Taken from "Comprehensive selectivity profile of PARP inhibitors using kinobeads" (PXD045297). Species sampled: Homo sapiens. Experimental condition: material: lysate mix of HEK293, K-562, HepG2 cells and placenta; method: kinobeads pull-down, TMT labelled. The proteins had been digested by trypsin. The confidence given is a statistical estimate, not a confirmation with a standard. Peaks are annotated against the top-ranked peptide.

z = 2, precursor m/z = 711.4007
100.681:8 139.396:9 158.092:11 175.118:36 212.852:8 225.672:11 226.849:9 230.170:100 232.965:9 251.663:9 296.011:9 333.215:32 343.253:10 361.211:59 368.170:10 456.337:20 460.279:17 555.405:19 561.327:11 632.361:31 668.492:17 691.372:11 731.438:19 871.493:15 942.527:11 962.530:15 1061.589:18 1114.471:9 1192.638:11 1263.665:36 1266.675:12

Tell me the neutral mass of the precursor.
The expression (m/z − 1.00728) × 2 evaluates to 1420.787 Da.

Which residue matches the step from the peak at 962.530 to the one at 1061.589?
The gap comes to 99.059. The residue that fits is valine (V), residue mass 99.068.

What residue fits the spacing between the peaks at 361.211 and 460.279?
A residue mass of 99.068, that of valine (V), matches the observed gap of 99.068.

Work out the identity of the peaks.
158.092 [y(1)-NH3], 175.118 [y(1)], 230.170 [intact tag], 333.215 [a(1)], 361.211 [b(1)], 460.279 [b(2)], 561.327 [b(3)], 632.361 [b(4)], 691.372 [y(7)], 731.438 [b(5)], 871.493 [b(7)-H2O], 942.527 [b(8)-H2O], 962.530 [y(10)], 1061.589 [y(11)]

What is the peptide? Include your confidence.
[TMT6plex]-MVTAVASALSSR
Confidence in the match: 99%
Competing matches: none

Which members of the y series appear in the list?
y1, y7, y10 and y11.

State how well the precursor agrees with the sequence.
A theoretical m/z of 711.4028 puts the error at -3.0 ppm.